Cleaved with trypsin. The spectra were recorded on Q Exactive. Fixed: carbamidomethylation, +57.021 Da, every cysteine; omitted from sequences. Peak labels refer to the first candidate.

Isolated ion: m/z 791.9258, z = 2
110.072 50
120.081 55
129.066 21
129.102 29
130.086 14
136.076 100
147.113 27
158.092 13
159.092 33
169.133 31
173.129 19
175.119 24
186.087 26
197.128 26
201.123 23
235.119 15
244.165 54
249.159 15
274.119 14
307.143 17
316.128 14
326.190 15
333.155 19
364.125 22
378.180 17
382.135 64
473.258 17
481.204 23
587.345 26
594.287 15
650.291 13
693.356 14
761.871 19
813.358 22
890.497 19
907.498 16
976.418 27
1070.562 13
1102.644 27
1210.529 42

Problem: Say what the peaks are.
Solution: 147.113: y1 +K, 244.165: y2 +P, 890.497: y7, 1102.644: y9 +LV, 382.135: b3 +EDH, 481.204: b4 +V, 594.287: b5 +L, 693.356: b6 +V, 129.102: y1-H2O, 130.086: y1-NH3, 364.125: b3-H2O, 110.072: imm. H, 136.076: imm. Y

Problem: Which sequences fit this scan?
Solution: EDHVLVYIQELPK
Chance of being right: 0.99

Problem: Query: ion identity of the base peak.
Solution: For m/z 136.076, the assignment is imm. Y: the immonium ion of tyrosine.